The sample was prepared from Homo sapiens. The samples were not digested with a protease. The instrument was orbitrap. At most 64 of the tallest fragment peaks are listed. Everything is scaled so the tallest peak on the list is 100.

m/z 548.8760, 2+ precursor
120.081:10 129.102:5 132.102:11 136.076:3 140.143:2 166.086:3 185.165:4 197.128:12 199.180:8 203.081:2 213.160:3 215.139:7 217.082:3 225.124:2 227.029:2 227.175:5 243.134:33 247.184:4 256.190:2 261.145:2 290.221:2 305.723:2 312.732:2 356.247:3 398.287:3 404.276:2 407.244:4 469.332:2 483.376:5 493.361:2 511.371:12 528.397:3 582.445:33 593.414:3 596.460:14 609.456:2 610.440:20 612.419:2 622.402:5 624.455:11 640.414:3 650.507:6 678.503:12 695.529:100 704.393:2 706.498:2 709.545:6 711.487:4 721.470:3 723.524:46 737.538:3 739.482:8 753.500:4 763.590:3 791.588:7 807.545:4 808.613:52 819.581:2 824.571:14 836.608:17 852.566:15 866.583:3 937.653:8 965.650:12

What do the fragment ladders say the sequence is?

Charge 2+ and m/z 548.8760 put the neutral mass of the precursor at 1095.737 Da.

b ladder, starting at 1.007 for a proton, read from the N-terminus:
b ion 398.287: +397.280 = a stretch of undetermined residues
b ion 511.371: +113.084 = L/I
b ion 610.440: +99.069 = V
b ion 723.524: +113.084 = L/I
b ion 836.608: +113.084 = L/I
b ion 965.650: +129.042 = E
Remaining mass between the last b ion and MH+ - H2O: 113.08 = L/I

Together the steps give <gap 397.280>LVLLEL, with each open stretch written as its mass. Mass does not tell L from I, so L stands for either.

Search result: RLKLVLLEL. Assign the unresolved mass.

- RLK: calculated 397.280, observed 397.280
Calculated mass 1095.738 Da; observed 1095.737 Da.

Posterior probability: 0.99
Peak identities: 695.529 = a6, 808.613 = a7, 723.524 = b6, 582.445 = a5, 243.134 = y2-H2O, 610.440 = b5, 836.608 = b7, 511.371 = b4, 965.650 = b8, 132.102 = y1, 937.653 = a8, 483.376 = a4, 247.184 = b4-H2O++, 398.287 = b3, 593.414 = b5-NH3, 305.723 = b5++, 819.581 = b7-NH3, 261.145 = y2, 706.498 = b6-NH3, 493.361 = b4-H2O, 256.190 = b4++